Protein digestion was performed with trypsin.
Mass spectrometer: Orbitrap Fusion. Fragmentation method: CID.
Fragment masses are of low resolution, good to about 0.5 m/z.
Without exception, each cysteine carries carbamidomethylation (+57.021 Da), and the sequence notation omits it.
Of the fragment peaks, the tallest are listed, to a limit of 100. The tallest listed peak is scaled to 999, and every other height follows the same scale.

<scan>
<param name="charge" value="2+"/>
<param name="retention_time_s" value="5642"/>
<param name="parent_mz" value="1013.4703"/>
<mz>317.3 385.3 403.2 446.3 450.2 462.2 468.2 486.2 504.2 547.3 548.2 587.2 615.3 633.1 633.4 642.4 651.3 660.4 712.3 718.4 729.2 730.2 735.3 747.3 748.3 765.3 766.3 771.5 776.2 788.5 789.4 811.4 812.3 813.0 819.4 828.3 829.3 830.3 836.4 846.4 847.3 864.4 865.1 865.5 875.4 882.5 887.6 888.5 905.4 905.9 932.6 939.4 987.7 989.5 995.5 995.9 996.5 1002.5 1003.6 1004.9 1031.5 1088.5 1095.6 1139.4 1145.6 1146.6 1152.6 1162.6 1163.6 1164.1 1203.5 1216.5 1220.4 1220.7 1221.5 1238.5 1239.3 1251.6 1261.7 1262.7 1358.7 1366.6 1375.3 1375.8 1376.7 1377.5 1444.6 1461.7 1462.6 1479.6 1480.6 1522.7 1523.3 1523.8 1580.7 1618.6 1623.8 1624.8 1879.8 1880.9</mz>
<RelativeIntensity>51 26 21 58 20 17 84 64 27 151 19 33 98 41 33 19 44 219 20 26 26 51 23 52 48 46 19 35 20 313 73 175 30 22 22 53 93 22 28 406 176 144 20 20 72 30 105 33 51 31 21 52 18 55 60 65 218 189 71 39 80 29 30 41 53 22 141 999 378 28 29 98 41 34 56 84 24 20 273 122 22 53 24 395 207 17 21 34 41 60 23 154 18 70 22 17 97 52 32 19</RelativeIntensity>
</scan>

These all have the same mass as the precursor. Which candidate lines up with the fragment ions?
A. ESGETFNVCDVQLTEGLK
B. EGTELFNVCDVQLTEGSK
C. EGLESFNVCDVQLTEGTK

A

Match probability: 99%
Explained peaks: 317.3 (y3), 385.3 (b4-H2O), 403.2 (b4), 446.3 (y4), 486.2 (b5-H2O), 504.2 (b5), 547.3 (y5), 548.2 (y5 iso1), 642.4 (y6-H2O), 651.3 (b6), 660.4 (y6), 747.3 (b7-H2O), 765.3 (b7), 766.3 (b7 iso1), 771.5 (y7-NH3), 788.5 (y7), 789.4 (y7 iso1), 836.4 (a8), 846.4 (b8-H2O), 864.4 (b8), 887.6 (y8), 888.5 (y8 iso1), 1002.5 (y9), 1003.6 (y9 iso1), 1139.4 (b10), 1145.6 (y10-NH3), 1146.6 (y10-NH3 iso1), 1162.6 (y10), 1163.6 (y10 iso1), 1221.5 (b11-NH3), 1238.5 (b11), 1239.3 (b11 iso1), 1261.7 (y11), 1262.7 (y11 iso1), 1358.7 (y12-NH3), 1366.6 (b12), 1375.8 (y12), 1376.7 (y12 iso1), 1461.7 (b13-H2O), 1462.6 (b13-NH3), 1479.6 (b13), 1480.6 (b13 iso1), 1522.7 (y13), 1580.7 (b14), 1623.8 (y14), 1624.8 (y14 iso1), 1879.8 (b17), 1880.9 (b17 iso1)